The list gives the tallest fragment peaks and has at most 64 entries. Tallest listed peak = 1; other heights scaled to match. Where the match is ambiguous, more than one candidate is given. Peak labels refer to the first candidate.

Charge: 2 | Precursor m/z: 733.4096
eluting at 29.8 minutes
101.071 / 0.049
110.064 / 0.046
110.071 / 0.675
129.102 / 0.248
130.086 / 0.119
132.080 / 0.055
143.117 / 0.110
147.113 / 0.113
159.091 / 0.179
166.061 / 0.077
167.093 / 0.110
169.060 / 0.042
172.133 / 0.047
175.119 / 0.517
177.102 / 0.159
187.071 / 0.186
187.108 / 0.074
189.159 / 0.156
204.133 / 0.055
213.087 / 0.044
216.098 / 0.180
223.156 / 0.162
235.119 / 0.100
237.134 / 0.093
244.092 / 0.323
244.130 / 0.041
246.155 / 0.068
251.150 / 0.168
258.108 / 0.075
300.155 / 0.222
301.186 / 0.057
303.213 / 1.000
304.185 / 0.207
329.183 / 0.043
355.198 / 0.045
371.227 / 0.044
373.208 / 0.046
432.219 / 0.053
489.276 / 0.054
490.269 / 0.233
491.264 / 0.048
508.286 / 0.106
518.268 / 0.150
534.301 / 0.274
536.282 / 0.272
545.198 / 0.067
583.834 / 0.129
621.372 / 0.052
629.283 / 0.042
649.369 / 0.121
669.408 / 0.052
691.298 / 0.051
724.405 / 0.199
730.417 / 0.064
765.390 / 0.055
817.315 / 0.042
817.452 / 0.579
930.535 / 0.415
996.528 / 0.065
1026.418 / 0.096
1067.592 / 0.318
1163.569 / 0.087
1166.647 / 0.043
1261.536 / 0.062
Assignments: 175.119 is y1, 303.213 is y2, 489.276 is y4, 730.417 is y6, 817.452 is y7, 930.535 is y8, 1067.592 is y9, 534.301 is y9^2+, 583.834 is y10^2+, 187.071 is b2, 300.155 is b3, 536.282 is b5, 649.369 is b6, 169.060 is b2-H2O, 518.268 is b5-H2O, 508.286 is a5, 621.372 is a6, 724.405 is parent-H2O^2+, 216.098 is internal SQ, 223.156 is internal HI-CO, 237.134 is internal VH, 244.130 is internal DK, 251.150 is internal HI, 329.183 is internal ISQ, 101.071 is imm Q, 110.071 is imm H
Best match: EGLVHISQIADKR - very strong
Modified residues: none; Error: -0.2 ppm; Explained intensity: 63%; Bond coverage: 9 of 12; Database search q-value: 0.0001; Protein's organism: Escherichia coli

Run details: This one is from Escherichia coli. The protein sample was treated with trypsin for digestion. Instrument = Q Exactive; fragmentation = HCD.